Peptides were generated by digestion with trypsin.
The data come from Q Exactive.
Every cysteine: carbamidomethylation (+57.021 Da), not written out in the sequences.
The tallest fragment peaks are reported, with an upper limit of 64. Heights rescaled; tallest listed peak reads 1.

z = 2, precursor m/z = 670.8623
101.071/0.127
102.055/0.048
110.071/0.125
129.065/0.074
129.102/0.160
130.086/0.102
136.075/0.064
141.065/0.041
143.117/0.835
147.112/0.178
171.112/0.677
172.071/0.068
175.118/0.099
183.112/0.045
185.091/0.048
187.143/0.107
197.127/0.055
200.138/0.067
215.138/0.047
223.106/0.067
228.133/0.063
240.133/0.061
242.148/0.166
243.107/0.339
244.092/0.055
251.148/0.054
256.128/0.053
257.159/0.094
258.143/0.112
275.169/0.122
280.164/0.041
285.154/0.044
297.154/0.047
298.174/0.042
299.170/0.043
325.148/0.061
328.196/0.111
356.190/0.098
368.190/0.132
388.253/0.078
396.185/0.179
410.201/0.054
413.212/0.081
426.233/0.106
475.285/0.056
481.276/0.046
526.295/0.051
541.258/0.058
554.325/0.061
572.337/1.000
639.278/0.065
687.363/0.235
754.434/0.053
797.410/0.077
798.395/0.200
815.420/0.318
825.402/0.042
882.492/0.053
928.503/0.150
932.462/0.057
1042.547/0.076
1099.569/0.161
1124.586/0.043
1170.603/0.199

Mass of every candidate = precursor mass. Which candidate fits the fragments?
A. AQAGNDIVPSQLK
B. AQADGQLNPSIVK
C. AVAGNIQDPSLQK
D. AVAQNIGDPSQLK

It's C: AVAGNIQDPSLQK.

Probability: 99%
Ion assignments: 101.071 (Imm-Q); 129.065 (internal AG); 129.102 (y1-H2O); 130.086 (y1-NH3); 143.117 (a2); 147.112 (y1); 171.112 (b2); 172.071 (internal GN); 185.091 (internal PS); 200.138 (internal NI-CO); 228.133 (internal NI); 242.148 (b3); 243.107 (internal AGN); 244.092 (internal QD); 257.159 (y2-H2O); 258.143 (y2-NH3); 275.169 (y2); 280.164 (internal PSL-H2O); 285.154 (internal GNI); 298.174 (internal PSL); 299.170 (b4); 356.190 (internal NIQ); 388.253 (y3); 396.185 (b5-NH3); 413.212 (b5); 426.233 (internal PSLQ); 475.285 (y4); 526.295 (b6); 554.325 (y5-H2O); 572.337 (y5); 687.363 (y6); 797.410 (y7-H2O); 798.395 (y7-NH3); 815.420 (y7); 928.503 (y8); 1042.547 (y9); 1099.569 (y10); 1170.603 (y11)